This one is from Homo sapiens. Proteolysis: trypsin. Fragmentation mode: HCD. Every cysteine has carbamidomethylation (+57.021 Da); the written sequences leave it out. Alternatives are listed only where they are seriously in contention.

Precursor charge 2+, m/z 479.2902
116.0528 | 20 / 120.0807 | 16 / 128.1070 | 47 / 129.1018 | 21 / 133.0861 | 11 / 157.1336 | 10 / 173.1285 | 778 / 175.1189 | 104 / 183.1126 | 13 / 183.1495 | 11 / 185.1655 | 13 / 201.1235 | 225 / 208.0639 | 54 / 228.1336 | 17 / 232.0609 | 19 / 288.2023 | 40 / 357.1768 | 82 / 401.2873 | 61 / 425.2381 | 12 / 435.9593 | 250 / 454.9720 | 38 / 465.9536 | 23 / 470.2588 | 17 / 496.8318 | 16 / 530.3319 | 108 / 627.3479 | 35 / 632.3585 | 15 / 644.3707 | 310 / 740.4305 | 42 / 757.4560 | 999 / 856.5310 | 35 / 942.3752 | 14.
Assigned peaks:
| m/z | ion |
|---|---|
| 175.1189 | y1 +R |
| 288.2023 | y2 +L |
| 401.2873 | y3 +I |
| 530.3319 | y4 +Q(+0.98) |
| 644.3707 | y5 +N |
| 757.4560 | y6 +L |
| 856.5310 | y7 +V |
| 201.1235 | b2 +TV |
| 627.3479 | y5-NH3 |
| 740.4305 | y6-NH3 |
| 183.1126 | b2-H2O |
| 173.1285 | a2 |
| 228.1336 | internal LN |
| 357.1768 | internal LNQ(+0.98) |
| 470.2588 | internal LNQ(+0.98)I |
Best candidate: TVLNQ(+0.98)ILR, 0.98
Mods: deamidation on Q5
Molecular formula: C42H76N12O13
Theoretical neutral mass: 956.5655 Da
Bond coverage: 7 of 7
Protein match: E3 ubiquitin-protein ligase HUWE1 (HUWE1, Q7Z6Z7)
Observed mass: 956.566 Da
Residues whose order the peaks leave open: none